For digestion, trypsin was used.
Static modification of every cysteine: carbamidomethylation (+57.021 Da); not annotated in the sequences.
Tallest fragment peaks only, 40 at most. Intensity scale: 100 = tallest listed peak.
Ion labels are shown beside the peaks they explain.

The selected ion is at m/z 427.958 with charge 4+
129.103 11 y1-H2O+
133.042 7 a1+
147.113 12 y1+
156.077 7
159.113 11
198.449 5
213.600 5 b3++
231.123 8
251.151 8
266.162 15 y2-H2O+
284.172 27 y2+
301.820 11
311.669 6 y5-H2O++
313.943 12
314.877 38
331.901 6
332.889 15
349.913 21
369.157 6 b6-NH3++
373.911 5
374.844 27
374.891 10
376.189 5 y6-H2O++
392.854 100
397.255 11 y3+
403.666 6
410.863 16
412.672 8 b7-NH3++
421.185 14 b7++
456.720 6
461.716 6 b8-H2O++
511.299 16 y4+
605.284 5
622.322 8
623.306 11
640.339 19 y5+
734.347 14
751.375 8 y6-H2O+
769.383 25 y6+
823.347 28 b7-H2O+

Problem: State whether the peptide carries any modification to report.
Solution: No reportable modification.

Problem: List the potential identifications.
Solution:
1. CKHAEQSVEENLHK: very high

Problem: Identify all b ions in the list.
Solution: b3 and b7.

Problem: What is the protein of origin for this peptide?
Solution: glutamine--tRNA ligase (SMACR_03036, A0A8S8ZTZ8), residues 229 to 242.

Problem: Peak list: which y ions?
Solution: y1, y2, y3, y4, y5 and y6.

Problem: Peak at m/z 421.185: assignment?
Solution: The peak at m/z 421.185 comes from b7++, that is, the first 7 residues (CKHAEQS), charge 2+.